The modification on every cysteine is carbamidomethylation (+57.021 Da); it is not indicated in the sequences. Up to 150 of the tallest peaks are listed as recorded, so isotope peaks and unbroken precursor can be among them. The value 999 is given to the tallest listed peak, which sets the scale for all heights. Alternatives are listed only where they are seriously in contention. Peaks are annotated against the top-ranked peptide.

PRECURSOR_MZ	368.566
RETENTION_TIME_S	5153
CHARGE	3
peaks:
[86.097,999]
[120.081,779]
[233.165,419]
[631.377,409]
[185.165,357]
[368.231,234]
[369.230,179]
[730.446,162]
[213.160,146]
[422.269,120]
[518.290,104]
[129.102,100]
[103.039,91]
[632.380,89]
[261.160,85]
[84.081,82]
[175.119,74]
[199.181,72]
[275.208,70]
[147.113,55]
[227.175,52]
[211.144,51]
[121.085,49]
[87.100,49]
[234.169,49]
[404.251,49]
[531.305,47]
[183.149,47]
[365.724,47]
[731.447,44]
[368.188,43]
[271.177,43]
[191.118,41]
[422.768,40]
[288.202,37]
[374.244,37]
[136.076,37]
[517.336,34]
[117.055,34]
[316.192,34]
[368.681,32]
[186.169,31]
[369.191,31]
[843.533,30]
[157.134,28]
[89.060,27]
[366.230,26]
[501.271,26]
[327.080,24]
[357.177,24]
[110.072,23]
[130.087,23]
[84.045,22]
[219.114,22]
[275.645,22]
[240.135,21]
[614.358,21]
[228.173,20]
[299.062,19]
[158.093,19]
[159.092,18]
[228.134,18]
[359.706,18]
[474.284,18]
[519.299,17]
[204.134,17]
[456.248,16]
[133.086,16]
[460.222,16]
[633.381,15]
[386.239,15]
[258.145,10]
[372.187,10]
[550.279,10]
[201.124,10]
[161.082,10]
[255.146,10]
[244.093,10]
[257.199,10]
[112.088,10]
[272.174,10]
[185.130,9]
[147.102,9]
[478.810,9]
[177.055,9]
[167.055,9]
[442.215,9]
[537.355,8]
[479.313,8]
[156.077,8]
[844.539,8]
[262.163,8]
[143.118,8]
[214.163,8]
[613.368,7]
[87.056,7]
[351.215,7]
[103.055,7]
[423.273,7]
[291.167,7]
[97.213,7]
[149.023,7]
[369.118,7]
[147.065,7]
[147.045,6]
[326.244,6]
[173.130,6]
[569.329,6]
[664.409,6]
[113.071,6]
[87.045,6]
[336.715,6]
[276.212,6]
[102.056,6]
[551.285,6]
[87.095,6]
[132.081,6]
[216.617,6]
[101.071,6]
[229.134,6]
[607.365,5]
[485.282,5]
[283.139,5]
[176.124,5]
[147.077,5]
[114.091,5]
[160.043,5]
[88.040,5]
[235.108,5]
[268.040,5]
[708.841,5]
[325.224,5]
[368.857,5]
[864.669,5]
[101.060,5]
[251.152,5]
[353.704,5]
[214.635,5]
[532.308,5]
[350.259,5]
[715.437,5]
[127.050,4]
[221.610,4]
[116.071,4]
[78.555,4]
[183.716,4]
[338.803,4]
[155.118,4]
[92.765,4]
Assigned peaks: 147.113 -> y1+ +K, 275.208 -> y2+ +K, 404.251 -> y3+ +E, 518.290 -> y4+ +N, 631.377 -> y5+ +L, 316.192 -> y5++, 730.446 -> y6+ +V, 365.724 -> y6++, 843.533 -> y7+ +L, 422.269 -> y7++, 478.810 -> y8++ +I, 261.160 -> b2+ +FI, 374.244 -> b3+ +L, 129.102 -> y1-H2O+, 130.087 -> y1-NH3+, 257.199 -> y2-H2O+, 386.239 -> y3-H2O+, 501.271 -> y4-NH3+, 613.368 -> y5-H2O+, 233.165 -> a2+, 185.165 -> internal LV-CO, 199.181 -> internal IL-CO, 213.160 -> internal LV, 227.175 -> internal IL, 228.134 -> internal LN, 240.135 -> internal EK-H2O, 244.093 -> internal NE, 258.145 -> internal EK, 326.244 -> internal ILV, 357.177 -> internal LNE, 372.187 -> internal NEK, 456.248 -> internal VLNE, 84.045 -> imm E-H2O, 84.081 -> imm K-NH3, 86.097 -> imm L/I, 87.056 -> imm N, 102.056 -> imm E, 120.081 -> imm F, 121.085 -> imm F M+1, 186.169 -> internal LV-CO M+1, 214.163 -> internal LV M+1, 234.169 -> a2+ M+1, 262.163 -> b2+ M+1, 276.212 -> y2+ M+1, 366.230 -> y6++ M+1, 422.768 -> y7++ M+1, 423.273 -> y7++ M+2, 479.313 -> y8++ M+1, 632.380 -> y5+ M+1, 633.381 -> y5+ M+2, 731.447 -> y6+ M+1, 844.539 -> y7+ M+1
Assignment: FILVLNEKK 99%
Molecular formula: C53H90N12O13; Share of listed intensity explained: 72%; Bond coverage: 8 of 8; Protein: DNA repair protein XRCC4 (XRCC4, Q13426); Protein positions: 180-188

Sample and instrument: The sample was prepared from Homo sapiens. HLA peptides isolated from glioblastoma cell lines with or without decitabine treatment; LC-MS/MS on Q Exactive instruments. Sample conditions: material: glioblastoma cell line cells. The data were collected using HCD fragmentation.